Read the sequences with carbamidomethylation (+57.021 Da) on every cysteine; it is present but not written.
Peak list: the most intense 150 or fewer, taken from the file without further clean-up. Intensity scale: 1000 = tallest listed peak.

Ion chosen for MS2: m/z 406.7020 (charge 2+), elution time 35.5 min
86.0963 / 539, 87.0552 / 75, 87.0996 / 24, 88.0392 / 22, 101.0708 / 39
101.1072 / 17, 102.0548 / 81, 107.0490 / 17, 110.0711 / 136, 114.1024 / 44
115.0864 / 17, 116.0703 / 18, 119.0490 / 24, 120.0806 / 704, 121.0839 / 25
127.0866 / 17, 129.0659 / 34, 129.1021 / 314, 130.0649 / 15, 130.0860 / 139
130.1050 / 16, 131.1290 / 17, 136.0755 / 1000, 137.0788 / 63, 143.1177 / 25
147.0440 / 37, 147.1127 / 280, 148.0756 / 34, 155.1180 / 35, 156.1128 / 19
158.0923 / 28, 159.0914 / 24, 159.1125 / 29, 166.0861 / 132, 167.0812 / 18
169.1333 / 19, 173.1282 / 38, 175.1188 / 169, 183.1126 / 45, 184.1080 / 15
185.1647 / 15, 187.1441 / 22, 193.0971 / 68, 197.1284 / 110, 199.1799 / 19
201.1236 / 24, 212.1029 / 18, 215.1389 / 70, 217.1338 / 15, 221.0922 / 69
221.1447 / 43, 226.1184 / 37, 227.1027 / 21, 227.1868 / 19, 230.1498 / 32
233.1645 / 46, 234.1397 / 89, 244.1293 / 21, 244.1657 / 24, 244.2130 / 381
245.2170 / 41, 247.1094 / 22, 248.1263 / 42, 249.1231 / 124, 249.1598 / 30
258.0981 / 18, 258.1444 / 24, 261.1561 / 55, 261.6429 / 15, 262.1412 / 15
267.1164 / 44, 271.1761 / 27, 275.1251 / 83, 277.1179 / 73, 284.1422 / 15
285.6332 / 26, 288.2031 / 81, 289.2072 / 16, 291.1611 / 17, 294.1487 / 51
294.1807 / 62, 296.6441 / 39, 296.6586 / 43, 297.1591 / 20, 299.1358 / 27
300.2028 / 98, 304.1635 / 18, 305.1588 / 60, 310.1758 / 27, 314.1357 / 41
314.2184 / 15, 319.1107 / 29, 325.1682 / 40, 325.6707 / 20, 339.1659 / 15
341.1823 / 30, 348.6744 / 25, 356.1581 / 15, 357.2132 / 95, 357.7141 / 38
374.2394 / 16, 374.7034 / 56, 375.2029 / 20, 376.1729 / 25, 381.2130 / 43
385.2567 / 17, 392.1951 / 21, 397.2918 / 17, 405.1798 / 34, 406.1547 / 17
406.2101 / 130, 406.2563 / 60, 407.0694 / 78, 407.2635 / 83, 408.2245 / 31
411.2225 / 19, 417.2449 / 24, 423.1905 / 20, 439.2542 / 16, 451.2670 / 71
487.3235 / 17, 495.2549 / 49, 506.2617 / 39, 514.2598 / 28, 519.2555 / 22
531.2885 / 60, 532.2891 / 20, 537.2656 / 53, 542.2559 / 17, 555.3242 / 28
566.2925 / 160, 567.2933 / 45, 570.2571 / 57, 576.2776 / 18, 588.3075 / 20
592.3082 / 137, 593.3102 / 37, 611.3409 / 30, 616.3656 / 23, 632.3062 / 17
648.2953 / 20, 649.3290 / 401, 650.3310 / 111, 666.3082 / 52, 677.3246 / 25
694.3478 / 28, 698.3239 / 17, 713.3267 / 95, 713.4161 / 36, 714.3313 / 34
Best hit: YGPNSFK
Confidence: 0.99
Mods: none | Bond coverage: 6 of 6 | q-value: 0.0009 | Precursor neutral mass: 811.389 Da | Residues the ladder does not order: none
What each peak is: 87.0552 Imm-N, 101.1072 Imm-K, 120.0806 Imm-F, 121.0839 Imm-F isotope, 129.1021 y1-H2O, 130.0860 y1-NH3, 130.1050 y1-H2O isotope, 136.0755 Imm-Y, 137.0788 Imm-Y isotope, 147.1127 y1, 193.0971 a2, 221.0922 b2, 294.1807 y2, 296.6586 y5++, 297.1591 y5++ isotope, 299.1358 internal-PNS, 325.1682 y6++, 325.6707 y6++ isotope, 356.1581 internal-GPNS, 381.2130 y3, 495.2549 y4, 592.3082 y5, 593.3102 y5 isotope, 632.3062 y6-NH3, 649.3290 y6, 650.3310 y6 isotope

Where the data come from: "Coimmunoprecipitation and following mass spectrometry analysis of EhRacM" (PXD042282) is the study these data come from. Sample from Entamoeba histolytica HM-1:IMSS. Sample conditions: strain: HM-1:IMSS; material: trophozoites; genotype: empty vector (pEhEx-HA mock); treatment: DSP crosslinking; medium: BIS medium; extract: anti-HA co-immunoprecipitation eluate. Enzymatic digestion was performed using trypsin. Data acquired on Orbitrap Fusion Lumos.